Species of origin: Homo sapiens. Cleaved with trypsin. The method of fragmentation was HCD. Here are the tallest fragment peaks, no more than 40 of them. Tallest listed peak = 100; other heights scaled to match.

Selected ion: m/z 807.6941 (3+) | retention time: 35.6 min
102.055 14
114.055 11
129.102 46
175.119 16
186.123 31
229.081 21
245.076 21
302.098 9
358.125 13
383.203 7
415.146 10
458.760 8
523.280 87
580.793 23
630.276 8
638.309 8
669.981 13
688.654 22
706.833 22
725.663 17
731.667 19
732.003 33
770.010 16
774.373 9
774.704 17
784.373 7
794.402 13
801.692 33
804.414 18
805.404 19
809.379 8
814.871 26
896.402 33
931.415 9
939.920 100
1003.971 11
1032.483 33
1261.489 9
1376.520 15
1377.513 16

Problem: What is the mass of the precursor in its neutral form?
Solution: Evaluating 3 × (m/z − 1.00728) gives 2420.060 Da.

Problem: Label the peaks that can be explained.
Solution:
- 175.119: y1 +R
- 458.760: y7++
- 523.280: y8++ +E
- 580.793: y9++ +D
- 638.309: y10++ +D
- 706.833: y11++ +H
- 814.871: y13++ +SE
- 896.402: y14++ +Y
- 939.920: y15++ +S
- 1003.971: y16++ +K
- 1032.483: y17++ +G
- 688.654: y17+++
- 731.667: y18+++ +E
- 770.010: y19+++ +D
- 114.055: b1 +(ac)-A
- 229.081: b2 +D
- 358.125: b3 +E
- 415.146: b4 +G
- 630.276: b6 +KS
- 1261.489: b11
- 1376.520: b12 +D
- 383.203: y3-NH3
- 931.415: y15-NH3++
- 801.692: precursor-H2O+++
- 186.123: int GK
- 245.076: int DE
- 302.098: int DEG
- 102.055: immonium E
- 732.003: y18+++ isotope
- 1377.513: b12 isotope

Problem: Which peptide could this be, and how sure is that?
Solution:
1. (ac)-ADEGKSYSEHDDERVNFPQR [secure]